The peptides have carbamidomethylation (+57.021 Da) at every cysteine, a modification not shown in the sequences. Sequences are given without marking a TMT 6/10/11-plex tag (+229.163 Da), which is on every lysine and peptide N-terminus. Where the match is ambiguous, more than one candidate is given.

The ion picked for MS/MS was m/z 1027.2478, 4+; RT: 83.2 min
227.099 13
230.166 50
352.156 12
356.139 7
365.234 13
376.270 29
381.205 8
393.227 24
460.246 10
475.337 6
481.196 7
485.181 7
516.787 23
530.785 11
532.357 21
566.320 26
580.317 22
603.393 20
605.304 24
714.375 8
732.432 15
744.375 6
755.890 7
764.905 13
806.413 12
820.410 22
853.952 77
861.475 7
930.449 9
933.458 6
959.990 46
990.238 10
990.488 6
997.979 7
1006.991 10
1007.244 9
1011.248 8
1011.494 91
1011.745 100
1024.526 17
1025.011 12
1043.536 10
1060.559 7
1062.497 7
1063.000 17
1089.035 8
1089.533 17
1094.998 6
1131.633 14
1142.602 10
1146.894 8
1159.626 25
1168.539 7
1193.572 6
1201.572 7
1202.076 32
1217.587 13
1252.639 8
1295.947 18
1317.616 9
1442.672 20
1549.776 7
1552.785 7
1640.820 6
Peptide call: YPDRWIVPGGGM[Oxidation]EPEEEPDGAAVREVYEEAGVK
Confidence in the match: 99%
Mods: oxidation on M12
Chemical formula: C176[13C]8H279N43[15N]2O59S
Calculated monoisotopic mass: 4105.0145 Da
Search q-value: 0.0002
Protein's organism: Mus musculus
Measured neutral mass: 4104.962 Da
Stretches of unproven order: P2-D3, W5-I6, P8-G11, M12-E13, P14-E15, P18-D19, G20-R24, E25-V26
Fragment matches: EP internal at 227.099, intact tag at 230.166, EPE internal at 356.139, a1 at 365.234, y1 at 376.270, b4++ at 381.205, b1 at 393.227, y2 at 475.337, EPEE internal at 485.181, b6++ at 530.785, y3 at 532.357, b7++ at 580.317, y4 at 603.393, b3 at 605.304, b11++ at 714.375, y5 at 732.432, b4-NH3 at 744.375, y14++ at 853.952, y6 at 861.475, b5-NH3 at 930.449, y16++ at 959.990, precursor-CH4SO++++ at 1011.248, y7 at 1024.526, b6-NH3 at 1043.536, b6 at 1060.559, y18++ at 1089.035, y18++ 13C at 1089.533, a7 at 1131.633, b7-NH3 at 1142.602, b7 at 1159.626, b29+++ at 1168.539, y20-NH3++ at 1193.572, y20++ at 1202.076, y9 at 1252.639

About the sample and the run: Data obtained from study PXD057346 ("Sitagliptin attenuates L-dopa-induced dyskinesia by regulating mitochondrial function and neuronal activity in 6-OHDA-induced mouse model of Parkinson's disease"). The sample analysed here came from Mus musculus. Sample conditions: run type: fraction series; material: striatum; mixed conditions: vehicle + L-dopa and sitagliptin + L-dopa; fraction: fraction 11. Protein cleavage by trypsin. The peptide ions were fragmented by HCD; the mass spectrometer was Orbitrap Exploris 240.